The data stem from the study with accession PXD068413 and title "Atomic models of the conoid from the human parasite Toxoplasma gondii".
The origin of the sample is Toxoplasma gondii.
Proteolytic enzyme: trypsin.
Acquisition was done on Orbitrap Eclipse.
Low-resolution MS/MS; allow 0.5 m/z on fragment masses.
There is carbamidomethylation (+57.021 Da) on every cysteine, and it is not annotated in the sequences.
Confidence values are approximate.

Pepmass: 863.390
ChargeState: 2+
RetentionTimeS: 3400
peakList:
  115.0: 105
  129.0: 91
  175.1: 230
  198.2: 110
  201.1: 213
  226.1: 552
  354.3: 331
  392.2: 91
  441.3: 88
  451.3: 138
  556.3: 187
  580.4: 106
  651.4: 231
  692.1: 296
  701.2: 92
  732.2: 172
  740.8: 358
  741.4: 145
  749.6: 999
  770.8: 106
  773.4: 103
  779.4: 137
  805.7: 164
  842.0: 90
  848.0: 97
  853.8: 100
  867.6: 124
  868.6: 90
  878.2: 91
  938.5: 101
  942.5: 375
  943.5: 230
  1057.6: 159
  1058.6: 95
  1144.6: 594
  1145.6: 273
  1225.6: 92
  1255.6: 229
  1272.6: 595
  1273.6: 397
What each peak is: 175.1 [y1 +R], 451.3 [y3 +FE], 580.4 [y4 +E], 779.4 [y6 +QA], 942.5 [y7 +Y], 1057.6 [y8 +D], 1144.6 [y9 +S], 1272.6 [y10 +Q], 701.2 [y11^2 +Q], 749.6 [y12^2 +P], 1255.6 [y10-17], 692.1 [y11-18^2], 201.1 [a2], 651.4 [y5 or b6-18], 943.5 [y7+i], 1058.6 [y8+i], 1145.6 [y9+i], 1273.6 [y10+i]
Plausible peptides:
#1 DLPQQSDYQAEFER, probability 99%
Formula: C74H108N20O28
Share of listed intensity explained: 61%
Backbone bonds with an ion: 10 of 13
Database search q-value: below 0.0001
Taxon: Toxoplasma gondii